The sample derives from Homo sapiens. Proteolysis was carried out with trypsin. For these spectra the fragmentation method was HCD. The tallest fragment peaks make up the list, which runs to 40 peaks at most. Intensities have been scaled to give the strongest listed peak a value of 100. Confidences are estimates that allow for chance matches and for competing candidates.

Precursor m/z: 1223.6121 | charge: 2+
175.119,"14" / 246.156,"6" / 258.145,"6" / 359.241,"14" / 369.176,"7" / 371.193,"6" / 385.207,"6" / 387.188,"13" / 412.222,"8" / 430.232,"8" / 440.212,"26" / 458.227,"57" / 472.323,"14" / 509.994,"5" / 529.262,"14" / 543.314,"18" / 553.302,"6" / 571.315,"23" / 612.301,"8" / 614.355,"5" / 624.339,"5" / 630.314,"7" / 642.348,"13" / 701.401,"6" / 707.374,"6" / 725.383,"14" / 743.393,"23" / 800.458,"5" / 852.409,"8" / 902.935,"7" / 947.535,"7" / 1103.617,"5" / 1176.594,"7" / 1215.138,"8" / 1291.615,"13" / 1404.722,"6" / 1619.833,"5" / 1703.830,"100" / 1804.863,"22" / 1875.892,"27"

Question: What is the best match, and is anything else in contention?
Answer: SGIEAIATPSDIDNDFVNDIIAR
Conf.: 0.99

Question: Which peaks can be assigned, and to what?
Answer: 175.119 y1 +R, 246.156 y2 +A, 359.241 y3 +I, 472.323 y4 +I, 701.401 y6 +ND, 800.458 y7 +V, 947.535 y8 +F, 1176.594 y10 +ND, 1291.615 y11 +D, 1404.722 y12 +I, 1703.830 y15 +PSD, 852.409 y15++, 1804.863 y16 +T, 902.935 y16++, 1875.892 y17 +A, 258.145 b3 +SGI, 387.188 b4 +E, 458.227 b5 +A, 571.315 b6 +I, 642.348 b7 +A, 743.393 b8 +T, 369.176 b4-H2O, 440.212 b5-H2O, 553.302 b6-H2O, 624.339 b7-H2O, 725.383 b8-H2O, 430.232 a5, 543.314 a6, 614.355 a7, 371.193 int(GIEA), 385.207 int(EAIA)

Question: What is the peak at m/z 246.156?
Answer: m/z 246.156 represents y2, namely the last 2 residues (AR), charge 1+.

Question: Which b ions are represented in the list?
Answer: b3, b4, b5, b6, b7 and b8.

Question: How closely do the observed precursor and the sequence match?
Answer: Referenced to the computed m/z of 1223.6085, the error is +3.0 ppm.